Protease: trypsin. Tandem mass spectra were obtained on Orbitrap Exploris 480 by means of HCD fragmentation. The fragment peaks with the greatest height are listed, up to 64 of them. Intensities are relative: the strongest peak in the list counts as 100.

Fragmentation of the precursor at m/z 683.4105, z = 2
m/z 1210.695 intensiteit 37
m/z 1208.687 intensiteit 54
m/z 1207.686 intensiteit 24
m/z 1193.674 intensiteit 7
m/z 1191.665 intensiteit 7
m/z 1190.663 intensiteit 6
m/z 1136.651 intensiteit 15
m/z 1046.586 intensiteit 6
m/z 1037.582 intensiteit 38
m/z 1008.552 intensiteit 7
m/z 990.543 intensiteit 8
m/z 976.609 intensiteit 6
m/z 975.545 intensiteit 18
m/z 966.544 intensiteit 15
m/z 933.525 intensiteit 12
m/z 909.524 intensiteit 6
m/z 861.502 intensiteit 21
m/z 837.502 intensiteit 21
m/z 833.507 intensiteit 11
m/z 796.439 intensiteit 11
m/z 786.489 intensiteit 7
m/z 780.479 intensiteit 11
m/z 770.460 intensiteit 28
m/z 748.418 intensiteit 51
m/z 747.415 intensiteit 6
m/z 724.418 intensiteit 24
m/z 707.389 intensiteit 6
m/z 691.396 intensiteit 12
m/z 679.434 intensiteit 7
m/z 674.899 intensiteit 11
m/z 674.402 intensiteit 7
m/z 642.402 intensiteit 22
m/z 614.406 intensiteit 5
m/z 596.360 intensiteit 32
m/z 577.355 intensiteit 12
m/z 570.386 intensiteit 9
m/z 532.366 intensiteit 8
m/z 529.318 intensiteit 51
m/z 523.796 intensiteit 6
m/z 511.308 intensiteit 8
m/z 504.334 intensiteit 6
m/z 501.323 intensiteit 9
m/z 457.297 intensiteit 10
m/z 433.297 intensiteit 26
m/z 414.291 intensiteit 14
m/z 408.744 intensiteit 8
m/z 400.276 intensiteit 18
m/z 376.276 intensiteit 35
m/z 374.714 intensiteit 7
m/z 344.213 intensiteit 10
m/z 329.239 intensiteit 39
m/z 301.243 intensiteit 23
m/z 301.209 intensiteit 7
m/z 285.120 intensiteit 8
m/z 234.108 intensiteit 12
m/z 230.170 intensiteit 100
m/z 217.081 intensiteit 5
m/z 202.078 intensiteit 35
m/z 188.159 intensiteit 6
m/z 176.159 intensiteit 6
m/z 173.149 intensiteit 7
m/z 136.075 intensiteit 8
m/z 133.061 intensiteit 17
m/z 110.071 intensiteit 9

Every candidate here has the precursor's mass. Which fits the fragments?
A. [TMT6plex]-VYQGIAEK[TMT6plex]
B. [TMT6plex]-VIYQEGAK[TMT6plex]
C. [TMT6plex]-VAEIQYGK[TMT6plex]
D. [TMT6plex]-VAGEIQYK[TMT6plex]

C = [TMT6plex]-VAEIQYGK[TMT6plex]. Matched fragment ions of the b and y series: 5 for A, 5 for B, 14 for C and 9 for D.

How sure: firm, 99%
Ions assigned: 136.08: imm(Y), 230.17: tag ion, 301.24: a1, 329.24: b1, 376.28: y1, 400.28: b2, 433.30: y2, 501.32: a3, 511.31: b3-H2O, 529.32: b3, 596.36: y3, 614.41: a4, 642.40: b4, 674.40: p-H2O²⁺, 674.90: p-NH3²⁺, 707.39: y4-NH3, 724.42: y4, 770.46: b5, 837.50: y5, 933.53: b6, 966.54: y6, 990.54: b7, 1037.58: y7